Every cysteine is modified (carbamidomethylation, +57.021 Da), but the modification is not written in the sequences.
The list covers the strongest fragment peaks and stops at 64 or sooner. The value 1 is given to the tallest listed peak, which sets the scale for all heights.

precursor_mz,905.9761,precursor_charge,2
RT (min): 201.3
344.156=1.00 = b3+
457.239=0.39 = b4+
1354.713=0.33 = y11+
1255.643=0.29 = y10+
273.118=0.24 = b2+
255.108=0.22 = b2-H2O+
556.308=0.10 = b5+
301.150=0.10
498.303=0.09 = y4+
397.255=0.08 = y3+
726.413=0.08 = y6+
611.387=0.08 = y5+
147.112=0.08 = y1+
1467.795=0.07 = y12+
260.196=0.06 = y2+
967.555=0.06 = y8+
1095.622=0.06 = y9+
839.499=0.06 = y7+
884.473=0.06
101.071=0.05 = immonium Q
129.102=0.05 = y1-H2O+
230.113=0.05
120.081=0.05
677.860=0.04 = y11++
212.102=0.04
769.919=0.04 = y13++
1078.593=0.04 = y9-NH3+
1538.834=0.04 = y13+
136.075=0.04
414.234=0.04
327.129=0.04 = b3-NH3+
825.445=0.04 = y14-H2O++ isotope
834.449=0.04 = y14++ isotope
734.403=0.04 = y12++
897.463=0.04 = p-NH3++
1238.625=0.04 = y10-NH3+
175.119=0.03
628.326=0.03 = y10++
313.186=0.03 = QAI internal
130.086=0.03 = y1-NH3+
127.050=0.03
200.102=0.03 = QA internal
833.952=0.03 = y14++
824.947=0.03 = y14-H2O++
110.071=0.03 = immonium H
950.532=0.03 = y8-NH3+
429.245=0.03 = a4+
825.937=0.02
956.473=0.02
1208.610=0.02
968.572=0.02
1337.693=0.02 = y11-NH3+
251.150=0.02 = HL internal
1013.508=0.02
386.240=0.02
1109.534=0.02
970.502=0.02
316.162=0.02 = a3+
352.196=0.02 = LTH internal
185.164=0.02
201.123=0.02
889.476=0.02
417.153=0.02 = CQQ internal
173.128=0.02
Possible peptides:
1) [Carbamyl]-TQAIVCQQLDLTHLK	99%
Modified residues: carbamylation on the N-terminus
Elemental formula: C77H131N23O25S
Calculated mass: 1809.9407 Da
Protein: ATP-binding cassette sub-family E member 1 (ABCE1, P61221)
Order taken from the database: none

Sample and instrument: Biological source: Homo sapiens. Enzyme: trypsin. Fragmentation was done with HCD.